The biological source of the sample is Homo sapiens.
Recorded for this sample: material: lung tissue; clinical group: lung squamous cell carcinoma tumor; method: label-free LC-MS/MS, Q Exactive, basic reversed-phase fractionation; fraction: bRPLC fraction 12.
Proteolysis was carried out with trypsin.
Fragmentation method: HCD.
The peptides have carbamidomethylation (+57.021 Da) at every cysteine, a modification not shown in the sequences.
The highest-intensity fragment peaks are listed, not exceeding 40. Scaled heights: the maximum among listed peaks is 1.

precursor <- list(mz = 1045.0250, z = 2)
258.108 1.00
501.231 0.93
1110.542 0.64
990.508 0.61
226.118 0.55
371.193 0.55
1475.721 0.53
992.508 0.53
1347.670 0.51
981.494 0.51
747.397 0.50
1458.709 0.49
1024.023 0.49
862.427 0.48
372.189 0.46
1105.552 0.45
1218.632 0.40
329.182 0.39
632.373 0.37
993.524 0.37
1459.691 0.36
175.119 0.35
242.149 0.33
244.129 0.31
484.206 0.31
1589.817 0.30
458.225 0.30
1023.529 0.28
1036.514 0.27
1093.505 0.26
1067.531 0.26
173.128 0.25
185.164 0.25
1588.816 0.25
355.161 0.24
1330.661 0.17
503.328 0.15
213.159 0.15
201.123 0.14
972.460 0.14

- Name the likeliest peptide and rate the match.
  [+43.0058]-SIQEIQELDKDDESLRK - 0.99

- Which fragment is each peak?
  173.128 = internal SL-CO; 201.123 = internal SL; 226.118 = b2-H2O; 242.149 = internal IQ; 244.129 = b2; 258.108 = internal QE; 355.161 = b3-NH3; 371.193 = internal IQE; 372.189 = b3; 484.206 = b4-NH3; 501.231 = b4; 503.328 = y4; 632.373 = y5; 747.397 = y6; 862.427 = y7; 990.508 = y8; 1036.514 = parent-NH3 2+; 1105.552 = y9; 1218.632 = y10; 1330.661 = y11-NH3; 1347.670 = y11; 1458.709 = y12-NH3; 1475.721 = y12; 1588.816 = y13; 1589.817 = y13 13C